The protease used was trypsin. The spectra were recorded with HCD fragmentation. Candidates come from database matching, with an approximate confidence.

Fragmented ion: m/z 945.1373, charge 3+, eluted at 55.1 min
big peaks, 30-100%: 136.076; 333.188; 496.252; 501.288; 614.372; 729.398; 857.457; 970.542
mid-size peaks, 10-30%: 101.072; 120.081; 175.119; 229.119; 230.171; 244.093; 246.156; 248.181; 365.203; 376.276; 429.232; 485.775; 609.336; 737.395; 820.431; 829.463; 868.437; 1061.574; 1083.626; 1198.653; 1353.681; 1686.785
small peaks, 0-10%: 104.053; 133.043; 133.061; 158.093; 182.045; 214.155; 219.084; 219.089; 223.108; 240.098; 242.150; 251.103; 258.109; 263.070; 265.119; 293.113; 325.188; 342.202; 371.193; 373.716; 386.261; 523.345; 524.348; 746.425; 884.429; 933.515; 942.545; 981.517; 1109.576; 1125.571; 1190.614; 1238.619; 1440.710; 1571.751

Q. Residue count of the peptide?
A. Residues: 22.

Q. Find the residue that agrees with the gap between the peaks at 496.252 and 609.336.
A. Here the gap is 113.084, a match for leucine or isoleucine (L/I) with its residue mass of 113.084.

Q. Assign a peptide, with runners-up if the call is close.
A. (+229.16)-GVDLDQLLDM(+15.99)SYEQLMQLYSAR
Reliability: 99%

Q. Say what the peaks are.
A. 101.072 -> immonium Q, 104.053 -> immonium M, 136.076 -> immonium Y, 158.093 -> y1-NH3, 175.119 -> y1, 214.155 -> int QL-CO, 223.108 -> int SY-CO, 229.119 -> int DL, 230.171 -> cleaved tag, 240.098 -> int EQ-H2O, 242.150 -> int QL, 244.093 -> int DQ, 246.156 -> y2, 251.103 -> int SY, 258.109 -> int EQ, 263.070 -> int DM(+15.99), 265.119 -> int YE-CO, 293.113 -> int YE, 333.188 -> y3, 342.202 -> int LLD, 371.193 -> int EQL, 386.261 -> b2, 496.252 -> y4, 501.288 -> b3, 609.336 -> y5, 614.372 -> b4, 729.398 -> b5, 737.395 -> y6, 829.463 -> a6, 857.457 -> b6, 868.437 -> y7, 942.545 -> a7, 970.542 -> b7, 981.517 -> y8, 1083.626 -> b8, 1109.576 -> y9, 1198.653 -> b9, 1238.619 -> y10, 1571.751 -> y13-CH4SO, 1686.785 -> y14-CH4SO

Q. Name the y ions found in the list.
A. y1, y2, y3, y4, y5, y6, y7, y8, y9 and y10.